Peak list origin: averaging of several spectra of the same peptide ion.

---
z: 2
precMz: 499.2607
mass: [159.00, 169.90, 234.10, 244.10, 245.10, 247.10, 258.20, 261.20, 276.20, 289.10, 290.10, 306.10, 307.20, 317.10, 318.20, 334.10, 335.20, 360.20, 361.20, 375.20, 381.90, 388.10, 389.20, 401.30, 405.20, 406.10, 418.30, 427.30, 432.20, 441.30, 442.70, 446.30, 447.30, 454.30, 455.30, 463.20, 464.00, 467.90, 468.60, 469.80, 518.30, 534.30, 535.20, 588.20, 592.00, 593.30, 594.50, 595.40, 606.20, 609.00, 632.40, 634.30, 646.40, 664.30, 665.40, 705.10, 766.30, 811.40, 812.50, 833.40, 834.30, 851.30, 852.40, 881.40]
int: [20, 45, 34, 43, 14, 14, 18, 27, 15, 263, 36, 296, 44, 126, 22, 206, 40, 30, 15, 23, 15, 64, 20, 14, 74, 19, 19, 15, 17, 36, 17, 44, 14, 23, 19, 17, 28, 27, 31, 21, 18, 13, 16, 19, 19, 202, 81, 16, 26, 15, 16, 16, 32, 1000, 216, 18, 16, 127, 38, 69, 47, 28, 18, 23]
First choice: WFAFAVEK
Match probability: 0.99
Mods: none | Formula: C51H68N10O11 | Cleavages seen: 6 of 7 | From protein: Probable 5-methyltetrahydropteroyltriglutamate--homocysteine methyltransferase (met26, Q9UT19) | Residues: 353-360 | Protein's organism: Schizosaccharomyces pombe
Labelled peaks:
* 375.20 = y3
* 446.30 = y4
* 593.30 = y5
* 664.30 = y6
* 811.40 = y7
* 334.10 = b2
* 405.20 = b3
* 851.30 = b7
* 646.40 = y6-H2O
* 317.10 = b2-NH3
* 388.10 = b3-NH3
* 833.40 = b7-H2O
* 306.10 = a2
* 389.20 = b3-NH3 M+1
* 406.10 = b3 M+1
* 447.30 = y4 M+1
* 665.40 = y6 M+1
* 812.50 = y7 M+1
* 834.30 = b7-H2O M+1
* 852.40 = b7 M+1

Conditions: The sample derives from Schizosaccharomyces pombe. Fragmentation was done with CID. Fragment tolerance: 0.5 m/z.